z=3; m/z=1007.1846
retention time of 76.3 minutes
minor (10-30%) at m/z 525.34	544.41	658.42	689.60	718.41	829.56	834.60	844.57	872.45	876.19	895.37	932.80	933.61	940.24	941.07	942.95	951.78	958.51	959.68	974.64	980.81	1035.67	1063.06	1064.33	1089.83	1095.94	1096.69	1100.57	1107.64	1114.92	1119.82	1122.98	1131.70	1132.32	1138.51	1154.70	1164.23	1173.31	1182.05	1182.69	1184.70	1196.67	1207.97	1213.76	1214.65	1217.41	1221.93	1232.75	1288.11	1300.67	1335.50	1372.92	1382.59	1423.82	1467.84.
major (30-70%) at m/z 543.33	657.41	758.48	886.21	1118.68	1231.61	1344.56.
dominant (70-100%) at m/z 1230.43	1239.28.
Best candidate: TLFFRGPITYSLAGTYIC[Carbamidomethyl]EATNPIGTR (prob. 99%)
Modified residues: carbamidomethylation on C18; Mass error: +1.5 ppm; Matched intensity: 54%; Cleavages seen: 11 of 26; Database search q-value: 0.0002
Ions assigned: 1239.28 is b22²⁺, 1230.43 is b22-H2O²⁺, 543.33 is y5, 657.41 is y6, 1118.68 is y10, 1344.56 is b24²⁺, 1231.61 is y11, 758.48 is y7, 1173.31 is b21-H2O²⁺, 829.56 is y8, 1182.05 is b21²⁺, 1119.82 is y10 13C, 1131.70 is b20²⁺, 951.78 is b17²⁺, 1467.84 is b13, 1232.75 is y11 13C, 1100.57 is y10-H2O, 1196.67 is b10, 958.51 is y9, 1372.92 is b25²⁺, 544.41 is y5 13C, 525.34 is y5-H2O, 658.42 is y6 13C

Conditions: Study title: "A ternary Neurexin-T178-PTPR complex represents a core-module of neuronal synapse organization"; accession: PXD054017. Organisms in this study: Mus musculus and Rattus norvegicus. Enzyme: trypsin. These are CID spectra. MS2 resolution: low (0.5 m/z tolerance).